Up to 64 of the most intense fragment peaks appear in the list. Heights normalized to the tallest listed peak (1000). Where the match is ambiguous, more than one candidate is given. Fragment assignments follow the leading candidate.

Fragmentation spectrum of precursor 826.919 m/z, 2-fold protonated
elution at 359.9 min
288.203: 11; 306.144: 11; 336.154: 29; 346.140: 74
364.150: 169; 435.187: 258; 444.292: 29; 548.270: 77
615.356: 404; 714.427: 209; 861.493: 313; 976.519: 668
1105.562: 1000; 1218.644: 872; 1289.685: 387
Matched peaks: {"288.203": "y2", "444.292": "y4", "615.356": "y6", "714.427": "y7", "861.493": "y8", "976.519": "y9", "1105.562": "y10", "1218.644": "y11", "1289.685": "y12", "364.150": "b3", "435.187": "b4", "548.270": "b5", "346.140": "b3-H2O", "336.154": "a3", "306.144": "internal SFA"}
Call: (+42.01)-SSFALEDFVGNGVLR
Probability: 0.99
Modified residues: acetylation on the N-terminus
Calculated mass: 1651.8206 Da
Explained intensity: 100%
Bonds covered: 9 of 14
Protein's organism: Physcomitrium patens
Order not shown by the fragments: S1-F3, G10-N11, G12-V13, L14-R15

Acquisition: Taxonomy: Physcomitrium patens. Proteins were subjected to digestion with trypsin. Measurements were performed with LTQ Orbitrap Velos as the instrument.